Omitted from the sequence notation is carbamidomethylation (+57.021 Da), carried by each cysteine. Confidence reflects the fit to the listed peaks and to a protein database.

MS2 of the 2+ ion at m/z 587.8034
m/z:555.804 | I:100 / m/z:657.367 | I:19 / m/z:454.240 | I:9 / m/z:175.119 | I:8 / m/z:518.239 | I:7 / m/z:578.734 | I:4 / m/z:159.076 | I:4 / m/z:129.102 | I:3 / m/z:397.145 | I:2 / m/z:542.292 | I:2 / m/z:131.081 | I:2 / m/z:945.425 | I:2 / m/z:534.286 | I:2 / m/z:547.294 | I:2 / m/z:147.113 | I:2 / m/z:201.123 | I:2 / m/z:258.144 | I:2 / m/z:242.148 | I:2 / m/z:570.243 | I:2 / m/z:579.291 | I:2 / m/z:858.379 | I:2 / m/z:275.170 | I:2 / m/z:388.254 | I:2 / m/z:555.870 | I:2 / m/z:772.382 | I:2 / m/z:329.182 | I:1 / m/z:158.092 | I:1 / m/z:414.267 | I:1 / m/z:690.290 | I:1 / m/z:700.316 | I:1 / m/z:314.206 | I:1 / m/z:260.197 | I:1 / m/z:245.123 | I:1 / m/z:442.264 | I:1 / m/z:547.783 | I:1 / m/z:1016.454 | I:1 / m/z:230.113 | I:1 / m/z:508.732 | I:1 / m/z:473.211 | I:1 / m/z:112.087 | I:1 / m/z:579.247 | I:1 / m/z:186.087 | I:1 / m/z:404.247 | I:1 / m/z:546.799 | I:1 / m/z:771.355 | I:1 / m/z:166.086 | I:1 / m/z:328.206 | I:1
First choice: VM[Oxidation]RDPQGLSR (90%)
Theoretical neutral mass: 1173.5924 Da
Matched intensity: 70%
Observed mass: 1173.592 Da
Stretches of unproven order: V1-D4, P5-S9
Annotated peaks: imm R-NH3 112.087; y1-NH3 158.092; y1 175.119; y2-NH3 245.123; y6++ 329.182; b4-CH4SO 454.240; b4 518.239; p-CH4SO++ 555.804; p-NH3++ 579.291; y6 657.367

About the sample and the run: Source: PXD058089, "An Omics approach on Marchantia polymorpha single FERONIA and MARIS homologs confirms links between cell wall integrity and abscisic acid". This one is from Marchantia polymorpha. Conditions of this sample: run type: fraction series; material: thallus with rhizoids; pooled conditions: Tak-1, Tak-2, Mpfer-1, Mpmri-1; extract: strong cation exchange fractionation; fraction: SCX fraction 8. The proteins were cleaved with trypsin. Measured on Q Exactive Plus (HCD).